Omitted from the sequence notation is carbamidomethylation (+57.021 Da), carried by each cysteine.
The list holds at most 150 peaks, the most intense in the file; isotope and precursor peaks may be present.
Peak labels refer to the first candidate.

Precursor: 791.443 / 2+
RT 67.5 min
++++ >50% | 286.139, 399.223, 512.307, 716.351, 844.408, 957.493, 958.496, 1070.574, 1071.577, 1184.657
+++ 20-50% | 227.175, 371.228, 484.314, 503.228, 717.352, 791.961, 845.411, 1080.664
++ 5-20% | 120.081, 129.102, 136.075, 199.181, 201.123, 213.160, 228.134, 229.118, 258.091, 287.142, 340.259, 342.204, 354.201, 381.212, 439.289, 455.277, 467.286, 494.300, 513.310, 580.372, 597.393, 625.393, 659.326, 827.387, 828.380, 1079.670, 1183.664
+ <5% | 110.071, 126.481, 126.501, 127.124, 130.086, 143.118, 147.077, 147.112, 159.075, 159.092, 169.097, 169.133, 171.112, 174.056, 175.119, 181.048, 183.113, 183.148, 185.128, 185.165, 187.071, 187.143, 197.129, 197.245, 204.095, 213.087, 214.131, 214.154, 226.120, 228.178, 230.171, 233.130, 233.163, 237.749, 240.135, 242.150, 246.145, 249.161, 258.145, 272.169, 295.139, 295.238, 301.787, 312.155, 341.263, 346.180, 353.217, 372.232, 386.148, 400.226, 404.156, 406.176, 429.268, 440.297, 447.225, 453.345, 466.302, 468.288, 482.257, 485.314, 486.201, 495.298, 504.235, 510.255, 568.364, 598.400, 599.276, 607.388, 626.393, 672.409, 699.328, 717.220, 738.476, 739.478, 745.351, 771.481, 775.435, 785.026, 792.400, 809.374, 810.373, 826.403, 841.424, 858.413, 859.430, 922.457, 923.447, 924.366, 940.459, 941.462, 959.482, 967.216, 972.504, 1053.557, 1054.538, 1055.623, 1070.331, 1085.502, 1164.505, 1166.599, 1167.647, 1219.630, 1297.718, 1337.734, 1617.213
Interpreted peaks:
246.145  y2
406.176  y3
503.228  y4
659.326  y5
716.351  y6
844.408  y7
957.493  y8
1070.574  y9
1183.664  y10
171.112  b2
286.139  b3
399.223  b4
512.307  b5
625.393  b6
738.476  b7
228.134  y2-H2O
229.118  y2-NH3
486.201  y4-NH3
699.328  y6-NH3
827.387  y7-NH3
940.459  y8-NH3
1053.557  y9-NH3
381.212  b4-H2O
494.300  b5-H2O
607.388  b6-H2O
143.118  a2
258.145  a3
371.228  a4
484.314  a5
597.393  a6
199.181  IL-CO internal
214.131  GR internal
214.154  LQ-CO internal
227.175  IL internal
242.150  LQ internal
258.091  PC internal
340.259  ILI internal
342.204  DIL internal
386.148  PCQ internal
453.345  ILIL internal
228.178  IL internal M+1
287.142  b3 M+1
341.263  ILI internal M+1
372.232  a4 M+1
400.226  b4 M+1
485.314  a5 M+1
504.235  y4 M+1
513.310  b5 M+1
598.400  a6 M+1
626.393  b6 M+1
717.352  y6 M+1
739.478  b7 M+1
845.411  y7 M+1
941.462  y8-NH3 M+1
958.496  y8 M+1
1071.577  y9 M+1
Sequence: LGDILILQGRPCQV (prob. 99%)
Theoretical neutral mass: 1580.8708 Da; Matched intensity: 74%; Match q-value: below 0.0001; Protein match: Translation elongation factor IF5A C-terminal domain-containing protein (SMACR_01601, A0A8S8ZZ67); Position in protein: 42-55; Neutral mass: 1580.871 Da; Residues whose order the peaks leave open: L1-G2, Q13-V14

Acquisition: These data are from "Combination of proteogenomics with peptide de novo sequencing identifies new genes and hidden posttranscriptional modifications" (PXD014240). The sample under study is from Sordaria macrospora. Recorded for this sample: strain: R19027 (wild type); genotype: wild type; genome: PRJNA391581; material: mycelium; time: 7 days; medium: BMM liquid medium; method: trypsin digestion, pH 8. The proteins underwent trypsin digestion.